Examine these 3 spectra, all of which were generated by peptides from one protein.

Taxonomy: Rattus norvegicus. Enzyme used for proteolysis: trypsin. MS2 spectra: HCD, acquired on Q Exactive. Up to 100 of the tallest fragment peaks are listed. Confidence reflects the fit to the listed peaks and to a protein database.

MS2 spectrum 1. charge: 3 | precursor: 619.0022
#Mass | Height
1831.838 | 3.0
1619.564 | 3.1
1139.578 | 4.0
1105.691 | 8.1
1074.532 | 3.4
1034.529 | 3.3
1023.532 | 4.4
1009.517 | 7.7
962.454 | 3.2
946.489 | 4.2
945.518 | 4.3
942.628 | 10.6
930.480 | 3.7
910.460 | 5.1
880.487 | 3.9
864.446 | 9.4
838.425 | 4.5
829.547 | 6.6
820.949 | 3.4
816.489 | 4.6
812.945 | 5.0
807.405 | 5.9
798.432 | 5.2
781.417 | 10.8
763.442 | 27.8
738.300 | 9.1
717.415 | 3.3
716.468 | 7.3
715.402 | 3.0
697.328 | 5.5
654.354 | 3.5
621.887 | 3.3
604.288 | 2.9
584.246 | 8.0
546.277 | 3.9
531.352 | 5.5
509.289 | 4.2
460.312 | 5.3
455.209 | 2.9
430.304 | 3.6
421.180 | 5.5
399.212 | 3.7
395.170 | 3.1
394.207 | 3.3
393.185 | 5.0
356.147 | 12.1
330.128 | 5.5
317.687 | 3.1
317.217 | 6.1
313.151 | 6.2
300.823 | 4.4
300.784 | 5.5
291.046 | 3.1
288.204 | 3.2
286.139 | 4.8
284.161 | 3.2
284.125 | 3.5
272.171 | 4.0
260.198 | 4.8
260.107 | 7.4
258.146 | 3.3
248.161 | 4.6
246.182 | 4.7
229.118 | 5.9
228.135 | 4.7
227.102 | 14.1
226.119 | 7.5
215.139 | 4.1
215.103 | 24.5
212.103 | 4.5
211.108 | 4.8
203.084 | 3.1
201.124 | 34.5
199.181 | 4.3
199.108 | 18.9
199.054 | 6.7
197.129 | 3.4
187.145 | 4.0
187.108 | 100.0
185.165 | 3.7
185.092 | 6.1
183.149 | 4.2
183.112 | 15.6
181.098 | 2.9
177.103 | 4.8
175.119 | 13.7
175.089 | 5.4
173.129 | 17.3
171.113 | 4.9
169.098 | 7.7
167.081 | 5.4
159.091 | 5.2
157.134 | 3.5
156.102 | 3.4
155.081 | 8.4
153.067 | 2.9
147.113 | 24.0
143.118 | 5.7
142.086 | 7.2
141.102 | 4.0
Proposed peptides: {"DVDPGEHYIIK[Carbamidomethyl]TLGIK": "90%"}
Peak labels: 147.113 [y1] | 187.108 [a2] | 215.103 [b2] | 260.198 [y2] | 284.125 [internal PGE] | 317.217 [y3] | 330.128 [b3] | 421.180 [internal PGEH] | 430.304 [y4] | 531.352 [y5] | 584.246 [internal PGEHY] | 621.887 [y10++] | 697.328 [internal PGEHYI] | 716.468 [y6] | 763.442 [y13++] | 820.949 [y14++] | 829.547 [y7] | 942.628 [y8] | 1105.691 [y9]

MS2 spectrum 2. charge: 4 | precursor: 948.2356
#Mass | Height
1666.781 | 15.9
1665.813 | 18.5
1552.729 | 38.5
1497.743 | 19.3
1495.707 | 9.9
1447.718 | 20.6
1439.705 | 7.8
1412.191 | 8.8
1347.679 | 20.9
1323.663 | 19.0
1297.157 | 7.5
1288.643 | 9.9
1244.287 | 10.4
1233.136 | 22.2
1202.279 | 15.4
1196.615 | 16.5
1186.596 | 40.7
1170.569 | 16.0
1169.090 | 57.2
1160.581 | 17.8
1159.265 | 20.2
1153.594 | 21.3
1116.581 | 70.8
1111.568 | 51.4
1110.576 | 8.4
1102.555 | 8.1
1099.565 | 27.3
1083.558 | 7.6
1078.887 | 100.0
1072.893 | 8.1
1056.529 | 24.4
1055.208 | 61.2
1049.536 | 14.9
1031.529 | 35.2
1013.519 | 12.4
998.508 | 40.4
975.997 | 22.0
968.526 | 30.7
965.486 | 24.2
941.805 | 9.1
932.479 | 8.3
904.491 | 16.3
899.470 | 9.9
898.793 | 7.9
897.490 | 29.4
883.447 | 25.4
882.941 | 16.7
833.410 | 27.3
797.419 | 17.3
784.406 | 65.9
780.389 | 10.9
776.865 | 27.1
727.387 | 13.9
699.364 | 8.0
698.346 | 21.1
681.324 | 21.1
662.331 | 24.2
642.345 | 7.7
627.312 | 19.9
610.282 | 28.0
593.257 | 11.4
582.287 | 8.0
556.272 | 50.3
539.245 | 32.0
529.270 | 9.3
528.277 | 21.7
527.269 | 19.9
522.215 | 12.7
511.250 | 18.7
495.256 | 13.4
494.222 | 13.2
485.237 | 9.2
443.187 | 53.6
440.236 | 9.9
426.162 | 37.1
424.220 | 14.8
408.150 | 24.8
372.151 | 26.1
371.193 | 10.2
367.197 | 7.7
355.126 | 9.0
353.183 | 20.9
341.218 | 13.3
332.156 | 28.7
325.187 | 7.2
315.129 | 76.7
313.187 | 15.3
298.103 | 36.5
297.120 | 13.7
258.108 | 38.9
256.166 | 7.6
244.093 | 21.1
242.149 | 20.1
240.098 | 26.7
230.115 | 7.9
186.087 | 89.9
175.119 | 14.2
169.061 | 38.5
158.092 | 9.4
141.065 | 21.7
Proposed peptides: {"ANEQLAAVVAETQKN[Deamidated]GTISVVLGGDHSMAIGSISGHAR": "95%"}
Peak labels: 158.092 [a2] | 169.061 [b2-NH3] | 175.119 [y1] | 186.087 [b2] | 230.115 [internal TQ] | 240.098 [internal EQ-H2O] | 242.149 [internal QL] | 244.093 [internal NE] | 256.166 [internal LAA] | 258.108 [internal EQ] | 297.120 [b3-H2O] | 298.103 [b3-NH3] | 313.187 [internal QLA] | 315.129 [b3] | 341.218 [internal AAVV] | 353.183 [internal EQL-H2O] | 367.197 [y11+++] | 371.193 [internal EQL] | 372.151 [internal NEQ] | 426.162 [b4-NH3] | 440.236 [y4] | 443.187 [b4] | 485.237 [internal NEQL] | 527.269 [y5] | 528.277 [a5] | 539.245 [b5-NH3] | 556.272 [b5] | 610.282 [b6-NH3] | 627.312 [b6] | 662.331 [y13++] | 681.324 [b7-NH3] | 698.346 [b7] | 727.387 [y7] | 776.865 [y16++] | 780.389 [b8-NH3] | 784.406 [y8] | 797.419 [b8] | 833.410 [y17++] | 882.941 [y18++] | 883.447 [y18++ iso1] | 897.490 [y9] | 898.793 [y27+++] | 932.479 [y19++] | 941.805 [y28+++] | 965.486 [y29+++] | 968.526 [y10] | 975.997 [y20++] | 998.508 [y30+++] | 1013.519 [b20++] | 1031.529 [y31+++] | 1055.208 [y32+++] | 1078.887 [y33+++] | 1099.565 [y11] | 1102.555 [y23-H2O++] | 1111.568 [y23++] | 1116.581 [y34+++] | 1159.265 [y35+++] | 1160.581 [y24-NH3++] | 1169.090 [y24++] | 1186.596 [y12] | 1202.279 [y36+++] | 1233.136 [y25++] | 1288.643 [y26-NH3++] | 1297.157 [y26++] | 1323.663 [y13] | 1347.679 [y27++] | 1412.191 [y28++] | 1447.718 [y29++] | 1495.707 [y15] | 1552.729 [y16] | 1665.813 [y17]

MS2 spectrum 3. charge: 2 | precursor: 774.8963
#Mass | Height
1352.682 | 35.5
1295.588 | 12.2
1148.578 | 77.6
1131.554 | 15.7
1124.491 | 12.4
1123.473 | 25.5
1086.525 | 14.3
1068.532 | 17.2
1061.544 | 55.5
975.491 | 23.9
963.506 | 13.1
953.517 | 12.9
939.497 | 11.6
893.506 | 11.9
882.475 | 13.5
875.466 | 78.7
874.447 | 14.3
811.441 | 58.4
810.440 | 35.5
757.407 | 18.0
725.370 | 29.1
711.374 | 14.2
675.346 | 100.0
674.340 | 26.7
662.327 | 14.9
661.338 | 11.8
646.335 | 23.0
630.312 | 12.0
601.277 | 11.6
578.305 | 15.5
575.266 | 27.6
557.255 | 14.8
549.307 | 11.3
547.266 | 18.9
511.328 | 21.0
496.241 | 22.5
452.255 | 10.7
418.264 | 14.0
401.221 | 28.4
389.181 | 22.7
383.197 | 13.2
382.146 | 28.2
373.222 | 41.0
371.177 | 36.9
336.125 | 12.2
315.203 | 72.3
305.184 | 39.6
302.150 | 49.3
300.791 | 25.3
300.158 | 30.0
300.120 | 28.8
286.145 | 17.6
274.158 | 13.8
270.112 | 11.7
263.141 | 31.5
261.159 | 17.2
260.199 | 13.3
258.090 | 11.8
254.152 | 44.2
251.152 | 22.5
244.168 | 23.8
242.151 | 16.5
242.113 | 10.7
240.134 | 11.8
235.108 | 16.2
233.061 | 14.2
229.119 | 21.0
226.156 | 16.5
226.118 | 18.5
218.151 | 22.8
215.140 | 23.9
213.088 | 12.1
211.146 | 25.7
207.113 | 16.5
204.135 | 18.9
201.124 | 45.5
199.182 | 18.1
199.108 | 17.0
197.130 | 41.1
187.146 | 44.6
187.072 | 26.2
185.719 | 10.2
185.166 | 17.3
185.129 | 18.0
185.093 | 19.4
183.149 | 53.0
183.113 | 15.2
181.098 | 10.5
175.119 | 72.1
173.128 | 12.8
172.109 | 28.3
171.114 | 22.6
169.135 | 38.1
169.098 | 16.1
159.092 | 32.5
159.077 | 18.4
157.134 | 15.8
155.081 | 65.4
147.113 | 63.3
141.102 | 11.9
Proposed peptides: {"VPGFSWVTPC[Carbamidomethyl]ISAK": "99%"}
Peak labels: 147.113 [y1] | 159.092 [imm. W] | 169.135 [a2] | 197.130 [b2] | 201.124 [y2-NH3] | 218.151 [y2] | 226.156 [a3] | 254.152 [b3] | 302.150 [internal PGF] | 305.184 [y3] | 371.177 [internal PC[Carbamidomethyl]I] | 389.181 [internal PGFS] | 401.221 [b4] | 418.264 [y4] | 575.266 [internal PGFSW] | 578.305 [y5] | 646.335 [a6] | 674.340 [b6] | 675.346 [y6] | 725.370 [y13++] | 874.447 [b8] | 875.466 [y8] | 1061.544 [y9] | 1131.554 [y10-NH3] | 1148.578 [y10] | 1352.682 [y12]

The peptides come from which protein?
Arginase-1 (Arg1, P07824).

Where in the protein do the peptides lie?
ANEQLAAVVAETQKNGTISVVLGGDHSMAIGSISGHAR (76-113), VPGFSWVTPCISAK (159-172), DVDPGEHYIIKTLGIK (181-196).

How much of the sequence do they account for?
They account for 68 of the protein's 323 residues (21%).